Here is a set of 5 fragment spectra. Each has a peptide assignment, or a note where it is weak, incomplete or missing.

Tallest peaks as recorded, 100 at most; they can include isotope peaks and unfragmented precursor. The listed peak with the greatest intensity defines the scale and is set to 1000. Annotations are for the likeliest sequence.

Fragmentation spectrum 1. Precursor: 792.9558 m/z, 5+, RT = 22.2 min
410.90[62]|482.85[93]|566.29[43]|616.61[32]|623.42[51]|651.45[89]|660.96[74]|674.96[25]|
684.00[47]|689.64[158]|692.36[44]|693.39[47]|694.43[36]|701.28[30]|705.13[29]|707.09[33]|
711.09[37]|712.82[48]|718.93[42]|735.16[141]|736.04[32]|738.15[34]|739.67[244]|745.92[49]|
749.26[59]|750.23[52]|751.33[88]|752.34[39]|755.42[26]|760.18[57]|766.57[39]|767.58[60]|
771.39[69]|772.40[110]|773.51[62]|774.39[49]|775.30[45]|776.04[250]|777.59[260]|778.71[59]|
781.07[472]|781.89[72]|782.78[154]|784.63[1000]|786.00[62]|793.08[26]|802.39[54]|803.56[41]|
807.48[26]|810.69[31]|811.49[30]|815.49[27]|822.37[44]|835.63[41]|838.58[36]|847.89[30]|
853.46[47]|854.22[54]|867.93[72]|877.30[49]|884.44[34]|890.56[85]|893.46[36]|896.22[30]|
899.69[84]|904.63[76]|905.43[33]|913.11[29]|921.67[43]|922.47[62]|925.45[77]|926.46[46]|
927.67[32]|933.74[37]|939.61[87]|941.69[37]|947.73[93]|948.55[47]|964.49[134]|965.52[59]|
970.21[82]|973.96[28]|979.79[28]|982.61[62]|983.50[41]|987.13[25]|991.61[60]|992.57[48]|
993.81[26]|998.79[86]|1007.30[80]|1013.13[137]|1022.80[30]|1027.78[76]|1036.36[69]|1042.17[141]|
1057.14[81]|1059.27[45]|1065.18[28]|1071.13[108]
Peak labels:
ion	m/z
y(9)	964.49
y(9)^2	482.85
b(3) +[+304.2071]-SSS	566.29
b(4) +G	623.42
b(5) +Q	751.33
b(7) +SS	925.45
b(25)^3	899.69
y(18)^2 or b(27)^3	947.73
b(5) M+1	752.34
b(7) M+1	926.46
Potential peptides:
1. [+304.2071]-SSSGQSSGYSQHGSGSGHSSGYGQHGSRSGQ[+0.9840]SSRGER via the M+1 peak - 0.60
2. [+304.2071]-SSSGQSSGYSQHGSGSGHSSGYGQ[+0.9840]HGSRSGQSSRGER via the M+1 peak - 0.15
3. [+304.2071]-SSSGQSSGYSQ[+0.9840]HGSGSGHSSGYGQHGSRSGQSSRGER via the M+1 peak - 0.05
Protein's organism: Homo sapiens
Precursor neutral mass: 3959.743 Da (M+1 peak)

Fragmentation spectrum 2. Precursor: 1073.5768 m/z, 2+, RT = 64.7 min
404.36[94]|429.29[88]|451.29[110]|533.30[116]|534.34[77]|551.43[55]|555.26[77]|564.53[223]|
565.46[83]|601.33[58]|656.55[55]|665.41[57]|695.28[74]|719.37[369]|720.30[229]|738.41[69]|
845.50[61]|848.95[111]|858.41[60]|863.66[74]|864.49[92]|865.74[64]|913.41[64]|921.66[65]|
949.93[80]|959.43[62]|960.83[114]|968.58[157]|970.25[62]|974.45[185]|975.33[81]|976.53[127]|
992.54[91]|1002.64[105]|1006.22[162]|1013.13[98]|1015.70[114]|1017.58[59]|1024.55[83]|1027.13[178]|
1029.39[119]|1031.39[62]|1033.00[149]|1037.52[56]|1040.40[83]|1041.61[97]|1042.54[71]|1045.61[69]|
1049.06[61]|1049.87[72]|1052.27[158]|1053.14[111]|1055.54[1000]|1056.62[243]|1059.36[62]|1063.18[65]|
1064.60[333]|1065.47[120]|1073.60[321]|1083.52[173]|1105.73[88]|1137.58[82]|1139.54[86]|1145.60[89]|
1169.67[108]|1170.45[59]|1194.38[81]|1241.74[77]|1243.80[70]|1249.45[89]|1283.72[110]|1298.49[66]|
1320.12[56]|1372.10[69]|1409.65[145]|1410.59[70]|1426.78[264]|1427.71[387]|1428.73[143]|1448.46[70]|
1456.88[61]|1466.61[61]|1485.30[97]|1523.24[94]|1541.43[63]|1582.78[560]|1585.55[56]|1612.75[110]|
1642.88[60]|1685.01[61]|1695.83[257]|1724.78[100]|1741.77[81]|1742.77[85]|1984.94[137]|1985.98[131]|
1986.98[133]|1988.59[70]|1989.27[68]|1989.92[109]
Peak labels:
ion	m/z
y(1) +K[+304.2071]	451.29
y(2) +L	564.53
y(5) +QGD	864.49
y(8) +SSM	1169.67
y(11) +GSL	1426.78
y(13) +AD	1612.75
y(14) +E	1741.77
b(1) +[+304.2071]-V	404.36
b(2) +E	533.30
b(4) +AD	719.37
b(7) +GSL	976.53
b(11)	1409.65
b(12) +G	1466.61
b(6)-H2O	845.50
b(8)-H2O	1045.61
y(2) M+1	565.46
b(11) M+1	1410.59
y(14) M+1	1742.77
Potential peptides:
1. [+304.2071]-VEADGSLSSMQGDLK[+304.2071] via the M+1 peak - 0.80
2. [+304.2071]-VEADGSLSSMQ[+0.9840]GDLK[+304.2071] - 0.15
The 1 Da shift has two readings: isotope or deamidation.
Protein's organism: Homo sapiens
Precursor neutral mass: 2145.139 Da (M+1 peak)

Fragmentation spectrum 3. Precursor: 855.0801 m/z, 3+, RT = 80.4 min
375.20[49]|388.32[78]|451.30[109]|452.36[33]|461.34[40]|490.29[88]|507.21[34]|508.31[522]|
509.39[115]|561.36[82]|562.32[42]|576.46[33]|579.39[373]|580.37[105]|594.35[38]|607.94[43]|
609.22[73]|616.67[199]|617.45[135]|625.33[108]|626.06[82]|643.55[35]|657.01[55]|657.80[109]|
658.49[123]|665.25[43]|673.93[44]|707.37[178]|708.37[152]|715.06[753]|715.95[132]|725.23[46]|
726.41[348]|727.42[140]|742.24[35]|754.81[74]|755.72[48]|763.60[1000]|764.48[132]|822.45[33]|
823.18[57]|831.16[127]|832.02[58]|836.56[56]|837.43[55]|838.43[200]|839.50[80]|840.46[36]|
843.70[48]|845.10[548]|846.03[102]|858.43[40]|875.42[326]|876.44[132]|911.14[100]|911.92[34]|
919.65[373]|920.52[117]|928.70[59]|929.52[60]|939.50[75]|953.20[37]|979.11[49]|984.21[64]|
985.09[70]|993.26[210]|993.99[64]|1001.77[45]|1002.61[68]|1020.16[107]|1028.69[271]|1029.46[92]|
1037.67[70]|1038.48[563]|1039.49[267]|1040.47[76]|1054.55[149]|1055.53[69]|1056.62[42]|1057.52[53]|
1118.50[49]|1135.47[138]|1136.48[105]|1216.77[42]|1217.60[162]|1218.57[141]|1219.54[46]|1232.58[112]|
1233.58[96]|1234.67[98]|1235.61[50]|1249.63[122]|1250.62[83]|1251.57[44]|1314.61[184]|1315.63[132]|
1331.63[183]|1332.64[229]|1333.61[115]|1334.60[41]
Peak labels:
ion	m/z
y(1) +K[+304.2071]	451.30
y(2) +G	508.31
y(3) +A	579.39
y(4) +F	726.41
y(5) +C[+45.9877]	875.42
y(6) +Y	1038.48
y(7) +N[-17.0265]	1135.47
y(8) +P	1232.58
y(8)^2	616.67
y(9)^2 +N	673.93
b(3) +[+304.2071]-TST	594.35
b(4) +I	707.37
b(5) +M	838.43
b(6) +T	939.50
b(7) +D	1054.55
b(8) +Y	1217.60
b(9) +N	1331.63
b(10)^2 +P	715.06
b(11)^2 +N[-17.0265]	763.60
b(12)^2 +Y	845.10
b(13)^2 +C[+45.9877]	919.65
b(15)^2 +FA	1028.69
y(2)-H2O	490.29
y(3)-H2O	561.36
y(5)-NH3	858.43
y(7)-NH3	1118.50
b(9)-NH3	1314.61
y(1) M+1	452.36
y(2) M+1	509.39
y(3) M+1	580.37
y(4) M+1	727.42
b(5) M+1	839.50
y(5) M+1	876.44
y(6) M+1	1039.49
b(7) M+1	1055.53
y(7) M+1	1136.48
b(8) M+1	1218.57
y(8) M+1	1233.58
b(9)-NH3 M+1	1315.63
Potential peptides:
1. [+304.2071]-TSTIMTDYNPN[-17.0265]YC[+45.9877]FAGK[+304.2071] - 0.65
2. [+304.2071]-TSTIMTDYN[-17.0265]PNYC[+45.9877]FAGK[+304.2071] - 0.05
Positional isomers that this scan does not fully resolve.
Precursor neutral mass: 2562.218 Da

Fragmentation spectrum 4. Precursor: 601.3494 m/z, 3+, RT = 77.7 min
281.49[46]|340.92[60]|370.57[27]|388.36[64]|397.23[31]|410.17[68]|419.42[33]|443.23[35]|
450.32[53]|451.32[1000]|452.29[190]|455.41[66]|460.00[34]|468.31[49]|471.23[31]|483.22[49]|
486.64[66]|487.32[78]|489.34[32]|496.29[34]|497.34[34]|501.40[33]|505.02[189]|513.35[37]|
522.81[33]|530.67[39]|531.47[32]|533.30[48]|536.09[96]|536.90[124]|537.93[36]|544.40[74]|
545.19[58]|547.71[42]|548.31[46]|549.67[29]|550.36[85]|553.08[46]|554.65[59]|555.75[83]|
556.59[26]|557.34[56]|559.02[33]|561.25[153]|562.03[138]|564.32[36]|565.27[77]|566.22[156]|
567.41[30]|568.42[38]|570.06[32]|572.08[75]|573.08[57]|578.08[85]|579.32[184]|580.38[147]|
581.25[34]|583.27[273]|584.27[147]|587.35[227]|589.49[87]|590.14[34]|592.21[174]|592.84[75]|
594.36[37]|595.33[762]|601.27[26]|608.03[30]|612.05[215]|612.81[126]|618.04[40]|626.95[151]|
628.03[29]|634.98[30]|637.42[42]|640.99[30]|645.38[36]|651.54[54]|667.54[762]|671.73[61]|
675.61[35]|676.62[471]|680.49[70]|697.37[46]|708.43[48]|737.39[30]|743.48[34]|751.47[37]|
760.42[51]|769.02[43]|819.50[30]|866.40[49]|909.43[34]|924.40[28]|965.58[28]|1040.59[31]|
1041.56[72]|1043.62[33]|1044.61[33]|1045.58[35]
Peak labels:
ion	m/z
y(1) +K[+304.2071]	451.32
y(2) +V	550.36
y(3) +T	651.54
y(4) +G	708.43
y(8)^2	583.27
b(3) +[+304.2071]-WFV	737.39
b(4) +E	866.40
b(5) +V	965.58
b(8)^2 +EGT	626.95
b(9)^2 +V	676.62
b(9)-H2O^2	667.54
prec-H2O^3	595.33
y(1) M+1	452.29
Potential peptides:
1. [+304.2071]-WFVEVEGTVK[+304.2071] - 0.90
Mods: a TMTpro tag on the N-terminus and a TMTpro tag on K10
Formula: C73[13C]14H134N14[15N]4O22
Precursor neutral mass: 1801.026 Da

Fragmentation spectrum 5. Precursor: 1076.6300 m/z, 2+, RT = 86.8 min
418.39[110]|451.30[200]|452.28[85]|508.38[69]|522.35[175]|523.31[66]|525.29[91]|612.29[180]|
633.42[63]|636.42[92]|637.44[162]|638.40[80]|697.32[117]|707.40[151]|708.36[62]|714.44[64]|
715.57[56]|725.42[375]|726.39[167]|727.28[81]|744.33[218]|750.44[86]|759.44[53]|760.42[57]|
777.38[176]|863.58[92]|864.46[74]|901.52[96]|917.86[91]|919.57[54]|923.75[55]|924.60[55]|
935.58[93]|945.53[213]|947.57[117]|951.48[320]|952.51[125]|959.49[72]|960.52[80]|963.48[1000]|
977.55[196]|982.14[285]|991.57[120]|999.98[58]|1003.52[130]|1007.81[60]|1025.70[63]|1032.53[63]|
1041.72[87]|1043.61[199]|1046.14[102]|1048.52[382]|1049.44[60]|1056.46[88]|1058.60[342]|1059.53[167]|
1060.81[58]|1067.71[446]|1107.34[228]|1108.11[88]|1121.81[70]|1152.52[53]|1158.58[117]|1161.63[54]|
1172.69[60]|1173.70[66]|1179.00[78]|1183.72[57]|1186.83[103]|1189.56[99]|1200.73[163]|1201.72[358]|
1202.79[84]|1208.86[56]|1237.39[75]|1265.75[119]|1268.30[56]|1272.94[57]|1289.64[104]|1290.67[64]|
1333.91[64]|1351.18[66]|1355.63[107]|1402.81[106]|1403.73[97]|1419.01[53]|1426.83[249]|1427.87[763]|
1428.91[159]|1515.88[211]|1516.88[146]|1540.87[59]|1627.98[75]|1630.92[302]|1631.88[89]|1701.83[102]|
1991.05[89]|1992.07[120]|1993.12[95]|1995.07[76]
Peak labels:
ion	m/z
y(1) +K[+304.2071]	451.30
y(2) +A	522.35
y(3) +N[+0.9840]	637.44
y(4) +L	750.44
y(5) +L	863.58
y(6) +Q	991.57
y(8) +PI	1201.72
y(10) +PE	1427.87
y(10)^2	714.44
y(11) +L	1540.87
y(12) +S	1627.98
b(2) +[+304.2071]-GY	525.29
b(3) +S	612.29
b(4) +L	725.42
b(6) +PE	951.48
b(7) +P	1048.52
b(8) +I	1161.63
b(9) +Q	1289.64
b(10) +L	1402.81
b(11) +L	1515.88
b(12) +N[+0.9840]	1630.92
b(13) +A	1701.83
y(8)-H2O	1183.72
b(4)-H2O	707.40
a(4)	697.32
prec-H2O^2	1067.71
y(2) M+1	523.31
y(3) M+1	638.40
b(4) M+1	726.39
b(6) M+1	952.51
b(7) M+1	1049.44
y(8) M+1	1202.79
b(9) M+1	1290.67
b(10) M+1	1403.73
y(10) M+1	1428.91
b(11) M+1	1516.88
b(12) M+1	1631.88
Potential peptides:
1. [+304.2071]-GYSLPEPIQLLN[+0.9840]AK[+304.2071] - 0.98
Mods: a TMTpro tag on the N-terminus, deamidation on N12 and a TMTpro tag on K14
Formula: C87[13C]14H164N18[15N]4O28
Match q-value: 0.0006
Protein's organism: Escherichia coli
Precursor neutral mass: 2151.245 Da

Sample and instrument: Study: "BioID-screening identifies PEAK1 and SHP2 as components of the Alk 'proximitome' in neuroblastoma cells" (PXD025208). Sample: Homo sapiens. The study used BioID proximity labelling to identify proteins near the receptor tyrosine kinase ALK in neuroblastoma cells. Cells expressing inducible ALK-BirA* fusions were stimulated with ALKAL ligands with or without the ALK inhibitor lorlatinib. Biotinylated proteins were pulled down and quantified by TMT multiplexing. Sample details: strain: neuroblastoma cell line expressing inducible ALK-BirA*; material: cells; extract: streptavidin pull-down of biotinylated proteins. Proteins were subjected to digestion with trypsin. Which instrument and fragmentation? Orbitrap Fusion Lumos and CID. MS2 resolution: low (0.5 m/z tolerance).